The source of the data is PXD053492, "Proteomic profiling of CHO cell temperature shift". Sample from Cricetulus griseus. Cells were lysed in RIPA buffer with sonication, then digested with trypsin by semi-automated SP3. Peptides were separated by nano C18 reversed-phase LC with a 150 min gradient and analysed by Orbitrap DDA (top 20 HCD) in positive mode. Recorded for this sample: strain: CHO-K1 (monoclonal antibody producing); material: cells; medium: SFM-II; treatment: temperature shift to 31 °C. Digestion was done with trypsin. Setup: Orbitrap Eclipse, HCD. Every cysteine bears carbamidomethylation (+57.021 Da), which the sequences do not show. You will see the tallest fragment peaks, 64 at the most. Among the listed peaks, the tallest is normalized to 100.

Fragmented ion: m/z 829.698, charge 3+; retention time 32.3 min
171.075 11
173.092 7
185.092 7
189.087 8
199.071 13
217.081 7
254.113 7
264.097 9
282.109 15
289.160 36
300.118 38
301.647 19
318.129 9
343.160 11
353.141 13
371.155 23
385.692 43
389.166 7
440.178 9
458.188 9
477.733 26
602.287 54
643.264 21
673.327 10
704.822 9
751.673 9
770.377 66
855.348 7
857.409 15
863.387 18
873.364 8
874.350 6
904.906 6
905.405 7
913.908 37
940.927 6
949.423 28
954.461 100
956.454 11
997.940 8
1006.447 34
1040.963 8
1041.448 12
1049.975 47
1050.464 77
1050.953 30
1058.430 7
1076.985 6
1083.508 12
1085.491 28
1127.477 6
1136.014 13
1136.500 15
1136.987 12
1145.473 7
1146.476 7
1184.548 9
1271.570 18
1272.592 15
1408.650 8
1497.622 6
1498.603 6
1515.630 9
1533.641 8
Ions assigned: 289.160 is y3+ +GGR, 602.287 is y6+ +PTD, 301.647 is y6++, 673.327 is y7+ +A, 770.377 is y8+ +P, 385.692 is y8++, 857.409 is y9+ +S, 954.461 is y10+ +P, 477.733 is y10++, 1083.508 is y11+ +E, 1184.548 is y12+ +T, 1271.570 is y13+ +S, 1408.650 is y14+ +H, 704.822 is y14++, 863.387 is y17++ +STE, 913.908 is y18++ +T, 949.423 is y19++ +A, 1006.447 is y20++ +N, 1049.975 is y21++ +S, 1085.491 is y22++ +A, 1136.014 is y23++ +T, 217.081 is b2+ +ES, 318.129 is b3+ +T, 389.166 is b4+ +A, 1533.641 is b15+, 904.906 is y18-H2O++, 905.405 is y18-NH3++, 940.927 is y19-NH3++, 997.940 is y20-NH3++, 1040.963 is y21-H2O++, 1041.448 is y21-NH3++, 199.071 is b2-H2O+, 300.118 is b3-H2O+, 371.155 is b4-H2O+, 458.188 is b5-H2O+, 643.264 is b7-H2O+, 1515.630 is b15-H2O+, 189.087 is a2+, 173.092 is int TA, 185.092 is int PS
Peptide call: ESTASNATSTEHSTEPSPAPTDGGR 99%
Intensity explained: 73%; Backbone bonds with an ion: 17 of 24; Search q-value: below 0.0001; Protein match: Golgin subfamily A member 5 (Golga5, G3I1H4); Protein's organism: Cricetulus griseus; Precursor neutral mass: 2486.072 Da